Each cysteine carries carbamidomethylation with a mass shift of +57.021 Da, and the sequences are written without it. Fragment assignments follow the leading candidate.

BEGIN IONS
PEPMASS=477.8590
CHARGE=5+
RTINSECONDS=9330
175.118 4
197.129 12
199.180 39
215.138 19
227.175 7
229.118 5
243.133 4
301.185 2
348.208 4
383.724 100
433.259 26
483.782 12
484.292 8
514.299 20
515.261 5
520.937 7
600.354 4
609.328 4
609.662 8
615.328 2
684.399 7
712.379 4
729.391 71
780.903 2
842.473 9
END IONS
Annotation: y1+ +R = 175.12 | y6++ = 348.21 | y7++ +A = 383.72 | y8++ +V = 433.26 | y9++ +T = 483.78 | y14++ = 780.90 | y14+++ = 520.94 | y17+++ +GLL = 615.33 | b2+ +EL = 243.13 | a2+ = 215.14 | internal LL-CO = 199.18 | internal LL = 227.18 | internal LD = 229.12
Hits:
#1 ELLDAGLLHEDVNTVAGHGLRR	good, 90%
Modified residues: none
Formula: C102H169N33O33
Precursor mass error: +1.1 ppm
Share of listed intensity explained: 60%
Bonds covered: 8 of 21
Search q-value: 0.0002
Observed mass: 2384.259 Da
Residues the ladder does not order: E1-L2, L3-A5, G6-L8, H9-N13, G17-R21

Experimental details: The sample under study is from Pseudomonas putida KT2440. Cells grown in M9 glucose + casamino acids to mid-log (OD580 ~1.0); whole-cell proteome trypsin digested; label-free LC-MS/MS on Agilent 1200 nanoLC with LTQ Orbitrap XL; MaxQuant/Perseus quantification. Sample conditions: strain: PaW85 (KT2440 isogenic); material: whole cells; genotype: wild type; medium: M9 glucose + casamino acids; time: mid-log phase. The peptides come from proteins digested with trypsin. Data acquired on LTQ Orbitrap XL.